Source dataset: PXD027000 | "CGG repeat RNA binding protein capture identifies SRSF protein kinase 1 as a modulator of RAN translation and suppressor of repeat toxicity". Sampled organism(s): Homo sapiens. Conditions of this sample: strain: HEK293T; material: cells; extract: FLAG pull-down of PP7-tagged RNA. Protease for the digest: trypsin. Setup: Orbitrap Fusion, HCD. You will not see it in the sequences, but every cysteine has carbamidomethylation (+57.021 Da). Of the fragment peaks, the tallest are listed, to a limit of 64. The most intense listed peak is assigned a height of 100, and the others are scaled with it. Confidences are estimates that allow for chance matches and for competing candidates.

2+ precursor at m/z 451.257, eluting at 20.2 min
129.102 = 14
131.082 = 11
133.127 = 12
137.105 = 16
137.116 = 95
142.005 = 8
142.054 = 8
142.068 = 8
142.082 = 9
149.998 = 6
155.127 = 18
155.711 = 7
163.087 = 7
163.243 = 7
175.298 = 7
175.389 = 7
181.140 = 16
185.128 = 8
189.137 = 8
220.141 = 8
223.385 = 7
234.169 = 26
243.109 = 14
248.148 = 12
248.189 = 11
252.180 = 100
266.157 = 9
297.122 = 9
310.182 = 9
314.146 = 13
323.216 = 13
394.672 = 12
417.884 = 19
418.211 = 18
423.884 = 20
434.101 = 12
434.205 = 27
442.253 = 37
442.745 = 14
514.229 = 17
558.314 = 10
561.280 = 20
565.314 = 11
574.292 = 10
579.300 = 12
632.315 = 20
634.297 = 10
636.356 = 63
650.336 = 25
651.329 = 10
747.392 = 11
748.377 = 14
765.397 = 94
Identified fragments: 155.13 y1, 252.18 y2, 323.22 y3, 565.31 y5, 636.36 y6, 765.40 y7, 266.16 b2, 579.30 b5, 650.34 b6, 747.39 b7, 137.12 y1-H2O, 234.17 y2-H2O, 748.38 y7-NH3, 248.15 b2-H2O, 434.21 b4-NH3, 561.28 b5-H2O, 632.32 b6-H2O, 442.25 precursor-H2O++, 442.75 precursor-NH3++, 243.11 int. NQ, 314.15 int. ANQ
Peptide candidates:
1. K[+8.0142]EANQAPK[+8.0142]: very high
Modifications: a heavy SILAC label on K1 and a heavy SILAC label on K8
Chemical formula: C25[13C]12H64N8[15N]4O13
Theoretical neutral mass: 900.5000 Da
Measured neutral mass: 900.499 Da